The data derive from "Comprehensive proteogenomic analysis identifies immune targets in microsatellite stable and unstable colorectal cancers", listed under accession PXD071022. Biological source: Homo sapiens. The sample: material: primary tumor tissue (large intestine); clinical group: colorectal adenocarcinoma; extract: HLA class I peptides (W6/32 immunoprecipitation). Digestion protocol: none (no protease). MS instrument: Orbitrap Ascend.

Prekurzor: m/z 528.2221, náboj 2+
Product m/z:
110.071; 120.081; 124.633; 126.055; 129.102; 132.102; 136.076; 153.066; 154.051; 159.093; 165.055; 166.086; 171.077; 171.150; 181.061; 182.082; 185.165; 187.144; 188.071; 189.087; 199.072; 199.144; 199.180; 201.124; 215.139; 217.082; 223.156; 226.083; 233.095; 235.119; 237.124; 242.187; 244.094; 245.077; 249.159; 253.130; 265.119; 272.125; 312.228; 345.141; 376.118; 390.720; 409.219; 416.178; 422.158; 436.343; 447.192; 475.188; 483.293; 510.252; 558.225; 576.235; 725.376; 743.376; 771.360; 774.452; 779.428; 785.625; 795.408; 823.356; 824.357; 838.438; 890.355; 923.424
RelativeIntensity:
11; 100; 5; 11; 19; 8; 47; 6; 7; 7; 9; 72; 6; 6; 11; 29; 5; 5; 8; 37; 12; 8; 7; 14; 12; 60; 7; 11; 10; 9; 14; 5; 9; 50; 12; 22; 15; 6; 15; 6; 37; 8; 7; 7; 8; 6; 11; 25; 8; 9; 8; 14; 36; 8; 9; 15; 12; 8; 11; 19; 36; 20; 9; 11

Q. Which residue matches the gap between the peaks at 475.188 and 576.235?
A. A difference of 101.047 is observed; it matches threonine (T), residue mass 101.048.

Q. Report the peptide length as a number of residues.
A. Residues: 9.

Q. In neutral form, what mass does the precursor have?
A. The calculation (m/z − 1.00728) × 2 returns 1054.430 Da.

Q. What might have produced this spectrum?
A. DEMVTDQAF (very strong)

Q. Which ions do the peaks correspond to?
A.
y1	166.086
y2	237.124
b2	245.077
b3	376.118
b4	475.188
b5	576.235
b8	890.355
b5-H2O	558.225
a2	217.082
a4	447.192
TDQ internal	345.141
TDQA internal	416.178
imm(F)	120.081

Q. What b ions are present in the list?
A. b2, b3, b4, b5 and b8.

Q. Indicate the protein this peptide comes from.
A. Laminin subunit gamma-1 (LAMC1, P11047), residues 1063 to 1071.

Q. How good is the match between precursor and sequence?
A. Theory gives m/z 528.2211; the error is then +1.8 ppm.